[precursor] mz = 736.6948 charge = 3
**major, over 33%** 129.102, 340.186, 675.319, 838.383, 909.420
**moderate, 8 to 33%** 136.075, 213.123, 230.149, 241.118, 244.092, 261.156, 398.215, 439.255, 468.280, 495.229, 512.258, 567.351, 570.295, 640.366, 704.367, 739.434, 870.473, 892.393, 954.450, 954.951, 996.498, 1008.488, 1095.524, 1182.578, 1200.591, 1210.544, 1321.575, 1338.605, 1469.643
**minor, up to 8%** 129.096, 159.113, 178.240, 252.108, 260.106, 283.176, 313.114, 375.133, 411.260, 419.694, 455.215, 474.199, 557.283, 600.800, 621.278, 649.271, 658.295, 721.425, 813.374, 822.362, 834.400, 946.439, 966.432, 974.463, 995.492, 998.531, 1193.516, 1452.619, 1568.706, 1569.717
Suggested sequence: ATKPE[Methyl]VVMQDSVAYYNHNK, 85%
Modified residues: methylation on E5
Molecular formula: C97H150N26O31S
Calculated monoisotopic mass: 2207.0681 Da
Mass error: -2.5 ppm
Intensity explained: 89%
Bonds covered: 14 of 18
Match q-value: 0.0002
Residues whose order the peaks leave open: A1-K3, P4-E5, N18-K19
Fragment annotation:
y1-H2O: 129.102
imm Y: 136.075
int PE[Methyl]-CO: 213.123
int TK: 230.149
int PE[Methyl]: 241.118
int QD: 244.092
int NH: 252.108
int MQ: 260.106
y2: 261.156
b3-H2O: 283.176
int PE[Methyl]V: 340.186
int MQD: 375.133
y3: 398.215
y6(2+): 419.694
int PE[Methyl]VV: 439.255
y7(2+): 455.215
int KPE[Methyl]V: 468.280
int VMQD: 474.199
y4-NH3: 495.229
y4: 512.258
b10(2+): 557.283
int PE[Methyl]VVM: 570.295
b11(2+): 600.800
b6: 640.366
y5-NH3: 658.295
y5: 675.319
b7-H2O: 721.425
b7: 739.434
y14(2+): 834.400
y6: 838.383
b8: 870.473
y7-NH3: 892.393
y7: 909.420
y16(2+): 954.450
y16(2+) isotope: 954.951
b17(2+): 974.463
b9: 998.531
y8: 1008.488
y9: 1095.524
b11-H2O: 1182.578
y10-NH3: 1193.516
b11: 1200.591
y10: 1210.544
y11-NH3: 1321.575
y11: 1338.605
y12-NH3: 1452.619
y12: 1469.643
y13: 1568.706
y13 isotope: 1569.717

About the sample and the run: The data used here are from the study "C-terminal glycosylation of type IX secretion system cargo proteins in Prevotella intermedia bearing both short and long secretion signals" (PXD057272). In terms of species, the sample is from Prevotella intermedia ATCC 25611 = DSM 20706. The proteins underwent trypsin digestion. The fragmentation method was HCD, and the measurements were made on Orbitrap Fusion Lumos.